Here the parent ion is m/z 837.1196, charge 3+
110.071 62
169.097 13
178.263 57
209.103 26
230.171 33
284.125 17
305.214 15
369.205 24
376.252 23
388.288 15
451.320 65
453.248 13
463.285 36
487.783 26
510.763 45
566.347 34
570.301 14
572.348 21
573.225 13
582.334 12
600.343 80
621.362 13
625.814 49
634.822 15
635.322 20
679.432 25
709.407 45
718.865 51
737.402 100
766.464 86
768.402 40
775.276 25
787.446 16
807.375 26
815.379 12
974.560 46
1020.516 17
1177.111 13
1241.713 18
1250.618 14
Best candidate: [TMTpro]-ASHHPADFTPAVHASLDK[TMTpro]
Confidence in the match: 99%
Formula: C100[13C]14H175N27[15N]4O32
Mass error: -0.0 ppm
Explained intensity: 82%
Cleavages seen: 13 of 17
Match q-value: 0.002
Observed mass: 2508.337 Da
Order taken from the database: P5-A6, F8-T9, P10-A11, H13-A14
Peak assignments:
451.320	y(1) +K[TMTpro]
566.347	y(2) +D
679.432	y(3) +L
766.464	y(4) +S
974.560	y(6) +HA
487.783	y(6)++
1241.713	y(9) +PAV
621.362	y(9)++
376.252	b(1) +[TMTpro]-A
463.285	b(2) +S
600.343	b(3) +H
737.402	b(4) +H
369.205	b(4)++
453.248	b(6)++ +PA
1020.516	b(7) +D
510.763	b(7)++
634.822	b(9)++ +FT
718.865	b(11)++ +PA
768.402	b(12)++ +V
582.334	b(3)-H2O
1250.618	b(9)-H2O
625.814	b(9)-H2O++
572.348	a(3)
709.407	a(4)
169.097	internal PA
209.103	internal HA
284.125	internal PAD
110.071	Imm-H
305.214	whole tag
635.322	b(9)++ iso1

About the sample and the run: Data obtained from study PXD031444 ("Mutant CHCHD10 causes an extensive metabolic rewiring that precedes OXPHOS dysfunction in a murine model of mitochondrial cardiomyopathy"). Organism of origin: Mus musculus. Experimental condition: material: heart. Proteins were digested with trypsin. MS2 spectra: HCD, acquired on Orbitrap Fusion Lumos.